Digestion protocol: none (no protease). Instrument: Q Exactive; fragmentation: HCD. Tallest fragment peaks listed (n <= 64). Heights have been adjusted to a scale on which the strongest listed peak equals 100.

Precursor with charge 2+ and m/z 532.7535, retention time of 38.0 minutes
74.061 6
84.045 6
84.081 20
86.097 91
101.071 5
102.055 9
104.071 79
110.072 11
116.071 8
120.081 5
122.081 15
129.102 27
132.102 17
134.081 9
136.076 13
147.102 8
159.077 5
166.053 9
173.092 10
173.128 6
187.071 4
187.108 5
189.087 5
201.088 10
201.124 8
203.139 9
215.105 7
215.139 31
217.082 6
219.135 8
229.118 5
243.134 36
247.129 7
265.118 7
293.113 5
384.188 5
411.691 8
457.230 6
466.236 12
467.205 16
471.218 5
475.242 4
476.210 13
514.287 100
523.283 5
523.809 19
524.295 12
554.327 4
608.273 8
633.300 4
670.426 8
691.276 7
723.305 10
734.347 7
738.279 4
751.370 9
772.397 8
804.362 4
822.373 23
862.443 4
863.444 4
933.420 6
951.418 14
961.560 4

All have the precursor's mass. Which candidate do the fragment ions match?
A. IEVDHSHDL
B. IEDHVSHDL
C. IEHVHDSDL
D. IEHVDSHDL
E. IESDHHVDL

Best fit: A

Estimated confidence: near certain
What each peak is:
mz,ion
84.045,imm(E-18)
86.097,imm(L/I)
102.055,imm(E)
110.072,imm(H)
132.102,y1
215.139,a2
229.118,y2-18
243.134,b2
247.129,y2
384.188,y3
411.691,y7^2
457.230,b4
467.205,b8^2
471.218,y4
476.210,y8^2
608.273,y5
723.305,y6
804.362,y7-18
822.373,y7
951.418,y8